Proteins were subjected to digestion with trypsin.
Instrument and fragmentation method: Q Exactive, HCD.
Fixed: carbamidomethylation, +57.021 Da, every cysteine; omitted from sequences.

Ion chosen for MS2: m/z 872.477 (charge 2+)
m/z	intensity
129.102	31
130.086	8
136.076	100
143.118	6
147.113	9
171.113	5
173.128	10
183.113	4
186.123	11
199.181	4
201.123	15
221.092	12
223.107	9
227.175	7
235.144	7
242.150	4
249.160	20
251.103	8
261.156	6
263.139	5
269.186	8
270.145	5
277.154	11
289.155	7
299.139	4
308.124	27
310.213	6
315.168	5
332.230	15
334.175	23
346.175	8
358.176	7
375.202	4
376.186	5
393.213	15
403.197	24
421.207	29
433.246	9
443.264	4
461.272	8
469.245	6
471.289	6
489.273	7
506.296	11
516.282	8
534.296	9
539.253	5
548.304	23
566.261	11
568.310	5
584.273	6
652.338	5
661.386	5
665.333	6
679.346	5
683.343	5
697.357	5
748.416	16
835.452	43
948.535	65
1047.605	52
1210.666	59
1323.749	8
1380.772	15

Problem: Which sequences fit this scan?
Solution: LSYGLYVISSISEGKK
ID confidence: 0.99
Other candidates: none in contention

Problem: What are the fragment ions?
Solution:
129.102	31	y1-H2O
130.086	8	y1-NH3
136.076	100	immonium Y
143.118	6	internal GL-CO
147.113	9	y1
171.113	5	internal GL
173.128	10	a2
183.113	4	b2-H2O
186.123	11	internal GK
199.181	4	?
201.123	15	b2
221.092	12	internal YG
223.107	9	internal SY-CO
227.175	7	?
235.144	7	internal YV-CO
242.150	4	?
249.160	20	internal LY-CO
251.103	8	internal SY
261.156	6	?
263.139	5	internal YV
269.186	8	?
270.145	5	?
277.154	11	internal LY
289.155	7	?
299.139	4	?
308.124	27	internal SYG
310.213	6	?
315.168	5	internal EGK
332.230	15	y3
334.175	23	internal YGL
346.175	8	b3-H2O
358.176	7	?
375.202	4	?
376.186	5	?
393.213	15	a4
403.197	24	b4-H2O
421.207	29	b4
433.246	9	internal GLYV
443.264	4	y4-H2O
461.272	8	y4
469.245	6	?
471.289	6	?
489.273	7	?
506.296	11	a5
516.282	8	b5-H2O
534.296	9	b5
539.253	5	?
548.304	23	y5
566.261	11	?
568.310	5	?
584.273	6	?
652.338	5	?
661.386	5	y6
665.333	6	?
679.346	5	b6-H2O
683.343	5	?
697.357	5	b6
748.416	16	y7
835.452	43	y8
948.535	65	y9
1047.605	52	y10
1210.666	59	y11
1323.749	8	y12
1380.772	15	y13

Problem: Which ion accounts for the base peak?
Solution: What appears at m/z 136.076 is immonium Y, namely the immonium ion of tyrosine.

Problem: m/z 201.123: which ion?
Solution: At m/z 201.123 the ion is b2, which denotes the first 2 residues (LS), charge 1+.

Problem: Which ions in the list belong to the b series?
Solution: b2, b4, b5 and b6.